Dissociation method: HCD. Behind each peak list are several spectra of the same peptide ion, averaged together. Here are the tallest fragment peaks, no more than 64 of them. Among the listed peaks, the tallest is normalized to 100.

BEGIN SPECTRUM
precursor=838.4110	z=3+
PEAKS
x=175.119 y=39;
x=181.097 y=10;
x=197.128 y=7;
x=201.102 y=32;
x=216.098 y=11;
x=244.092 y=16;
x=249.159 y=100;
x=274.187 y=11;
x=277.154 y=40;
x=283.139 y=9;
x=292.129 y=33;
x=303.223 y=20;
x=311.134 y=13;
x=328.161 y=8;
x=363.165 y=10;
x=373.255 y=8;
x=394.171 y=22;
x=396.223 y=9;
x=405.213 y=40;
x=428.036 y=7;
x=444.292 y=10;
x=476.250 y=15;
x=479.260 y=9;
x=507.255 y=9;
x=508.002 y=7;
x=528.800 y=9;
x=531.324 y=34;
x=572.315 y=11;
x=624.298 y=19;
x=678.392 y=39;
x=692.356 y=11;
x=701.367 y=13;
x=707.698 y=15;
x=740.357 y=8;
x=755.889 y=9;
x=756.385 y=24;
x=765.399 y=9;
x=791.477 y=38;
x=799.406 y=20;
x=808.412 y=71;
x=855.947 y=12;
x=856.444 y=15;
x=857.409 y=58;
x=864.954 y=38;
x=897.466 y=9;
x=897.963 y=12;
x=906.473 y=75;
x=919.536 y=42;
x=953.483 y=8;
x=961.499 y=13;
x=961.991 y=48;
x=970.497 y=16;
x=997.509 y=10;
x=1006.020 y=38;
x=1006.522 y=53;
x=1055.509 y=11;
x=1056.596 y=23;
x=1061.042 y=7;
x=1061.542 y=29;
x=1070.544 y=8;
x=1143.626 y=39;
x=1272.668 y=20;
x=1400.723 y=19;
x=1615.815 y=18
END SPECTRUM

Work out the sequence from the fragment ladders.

With m/z 838.4110 and charge 3+, the precursor has a neutral mass of 2512.211 Da.

y series, read from the C-terminus, starting from water plus a proton (19.018):
y1 175.119: +156.101 = R
y2 274.187: +99.068 = V
y3 373.255: +99.068 = V
y4 444.292: +71.037 = A
y5 531.324: +87.032 = S
y6 678.392: +147.068 = F
y7 791.477: +113.085 = L/I
y8 919.536: +128.059 = Q
y9 1056.596: +137.060 = H
y10 1143.626: +87.030 = S
y11 1272.668: +129.042 = E
y12 1400.723: +128.055 = Q
y14 1615.815: +215.092 = a gap consistent with N + T, or Q + S
MH+ exceeds the last y ion by 897.40, corresponding to unidentified residues

b ladder from the N-terminus, baseline proton = 1.007:
b2 277.154: +276.147 = a gap consistent with L/I + Y
b3 405.213: +128.059 = Q
b4 476.250: +71.037 = A

Joining the ladders at b 476.250 and y 1615.815: 422.16 = unidentified residues

The steps fix {276.147}QA{422.16}{215.092}QESHQLFSAVVR, where a mass stands for residues that they leave open. Any L could be I.

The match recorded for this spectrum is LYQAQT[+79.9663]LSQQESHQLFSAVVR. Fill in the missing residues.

276.147: LY, 276.147 by calculation
422.16: QT[+79.9663]L, 422.157 by calculation
215.092: SQ, 215.091 by calculation
Total: 2512.211 Da calculated, 2512.211 Da from the precursor.

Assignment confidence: high, 90%
Next best: LYQAQTLS[+79.9663]QQESHQLFSAVVR (very low, 10%)
Peak identities (best match): 249.159 is a2, 906.473 is y16-H3PO4(2+), 808.412 is y14(2+), 1006.522 is y18-H3PO4(2+) iso1, 919.536 is y8, 277.154 is b2, 405.213 is b3, 1143.626 is y10, 175.119 is y1, 678.392 is y6, 864.954 is y15(2+), 791.477 is y7, 1006.020 is y18-H3PO4(2+), 531.324 is y5, 292.129 is int. YQ, 756.385 is y13-NH3(2+), 1056.596 is y9, 799.406 is y14-H2O(2+), 1272.668 is y11, 1400.723 is y12, 1615.815 is y14, 970.497 is y17-H3PO4(2+), 476.250 is b4, 856.444 is y15-NH3(2+), 855.947 is y15-H2O(2+), 692.356 is y12-NH3(2+), 216.098 is int. SQ, 572.315 is y10(2+), 274.187 is y2, 363.165 is int. YQA, 444.292 is y4, 528.800 is y9(2+), 755.889 is y13-H2O(2+), 373.255 is y3, 328.161 is int. QAQ